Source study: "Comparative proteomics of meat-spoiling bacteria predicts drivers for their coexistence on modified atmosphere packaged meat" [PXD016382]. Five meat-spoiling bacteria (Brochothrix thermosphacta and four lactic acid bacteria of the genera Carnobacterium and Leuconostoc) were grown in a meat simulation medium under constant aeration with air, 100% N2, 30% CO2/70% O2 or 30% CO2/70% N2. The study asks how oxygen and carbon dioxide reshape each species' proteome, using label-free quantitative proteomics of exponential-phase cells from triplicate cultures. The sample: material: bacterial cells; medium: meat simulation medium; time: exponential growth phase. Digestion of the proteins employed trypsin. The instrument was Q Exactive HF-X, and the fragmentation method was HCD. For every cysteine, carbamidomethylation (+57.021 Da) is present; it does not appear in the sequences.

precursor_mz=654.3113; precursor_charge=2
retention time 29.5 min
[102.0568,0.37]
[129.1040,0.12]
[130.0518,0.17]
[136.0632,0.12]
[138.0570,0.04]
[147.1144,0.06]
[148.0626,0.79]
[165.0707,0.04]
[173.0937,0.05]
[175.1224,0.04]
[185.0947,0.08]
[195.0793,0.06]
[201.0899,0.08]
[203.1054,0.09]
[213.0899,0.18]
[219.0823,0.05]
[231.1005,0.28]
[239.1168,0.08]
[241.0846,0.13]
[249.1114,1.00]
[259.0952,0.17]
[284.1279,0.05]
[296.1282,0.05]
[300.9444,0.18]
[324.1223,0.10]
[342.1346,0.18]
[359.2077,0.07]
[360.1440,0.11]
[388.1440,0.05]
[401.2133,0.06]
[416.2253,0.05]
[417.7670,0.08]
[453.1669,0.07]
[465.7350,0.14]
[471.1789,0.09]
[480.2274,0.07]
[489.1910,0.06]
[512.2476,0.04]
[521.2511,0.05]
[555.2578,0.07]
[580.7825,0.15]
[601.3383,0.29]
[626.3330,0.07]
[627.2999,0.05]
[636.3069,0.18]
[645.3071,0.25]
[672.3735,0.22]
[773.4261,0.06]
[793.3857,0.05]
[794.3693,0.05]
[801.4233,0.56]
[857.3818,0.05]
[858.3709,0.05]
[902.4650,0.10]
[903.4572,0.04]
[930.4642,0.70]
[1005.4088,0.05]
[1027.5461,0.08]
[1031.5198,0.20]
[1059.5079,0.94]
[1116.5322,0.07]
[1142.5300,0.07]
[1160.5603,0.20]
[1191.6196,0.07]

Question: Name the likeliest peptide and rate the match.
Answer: {"TTRIEAEEETE": "high, 99%"}

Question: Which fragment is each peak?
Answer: y1 (148.0626); y2 (249.1114); b2 (203.1054); b3 (359.2077); b5 (601.3383); b6 (672.3735); b7 (801.4233); b7^2+ (401.2133); b8 (930.4642); b8^2+ (465.7350); b9 (1059.5079); b10 (1160.5603); b10^2+ (580.7825); y1-H2O (130.0518); y2-H2O (231.1005); y3-H2O (360.1440); y4-H2O (489.1910); b2-H2O (185.0947); b9-H2O^2+ (521.2511); a7 (773.4261); a8 (902.4650); a9 (1031.5198); prec-H2O^2+ (645.3071); internal-EA-CO (173.0937); internal-EA (201.0899); internal-EE-H2O (241.0846); internal-EE (259.0952); immonium E (102.0568)

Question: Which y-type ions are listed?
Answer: y1 and y2.